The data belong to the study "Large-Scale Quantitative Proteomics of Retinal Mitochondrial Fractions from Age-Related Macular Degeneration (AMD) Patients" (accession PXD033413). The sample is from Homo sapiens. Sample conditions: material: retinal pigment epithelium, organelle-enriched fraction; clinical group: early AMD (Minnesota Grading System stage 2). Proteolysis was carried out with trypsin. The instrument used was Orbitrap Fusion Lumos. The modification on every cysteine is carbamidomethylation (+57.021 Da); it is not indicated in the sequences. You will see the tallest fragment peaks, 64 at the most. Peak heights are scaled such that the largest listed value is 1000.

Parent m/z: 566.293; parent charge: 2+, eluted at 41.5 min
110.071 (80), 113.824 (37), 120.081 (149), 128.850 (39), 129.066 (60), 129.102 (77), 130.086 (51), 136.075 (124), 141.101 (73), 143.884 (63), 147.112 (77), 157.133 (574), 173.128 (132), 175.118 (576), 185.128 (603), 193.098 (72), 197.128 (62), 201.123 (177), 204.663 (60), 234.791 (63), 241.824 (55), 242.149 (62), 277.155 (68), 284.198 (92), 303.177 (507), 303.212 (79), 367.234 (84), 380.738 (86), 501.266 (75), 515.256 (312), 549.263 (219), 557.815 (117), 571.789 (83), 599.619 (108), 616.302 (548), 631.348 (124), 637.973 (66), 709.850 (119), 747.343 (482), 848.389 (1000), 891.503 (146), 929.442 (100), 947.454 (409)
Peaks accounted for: 175.118 = y1 +R; 303.177 = y2 +Q; 515.256 = y4 +PD; 616.302 = y5 +T; 747.343 = y6 +M; 848.389 = y7 +T; 947.454 = y8 +V; 185.128 = b2 +AL; 284.198 = b3 +V; 929.442 = y8-H2O; 367.234 = b4-H2O; 157.133 = a2; 173.128 = VT-CO internal; 201.123 = VT internal
Putative peptide: ALVTMTPDQR
How sure: 99%
Modifications: none
Monoisotopic mass: 1130.5754 Da
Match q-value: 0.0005
Protein match: Unconventional myosin-VIIa (MYO7A, Q13402)
Specificity: one end was not made by the enzyme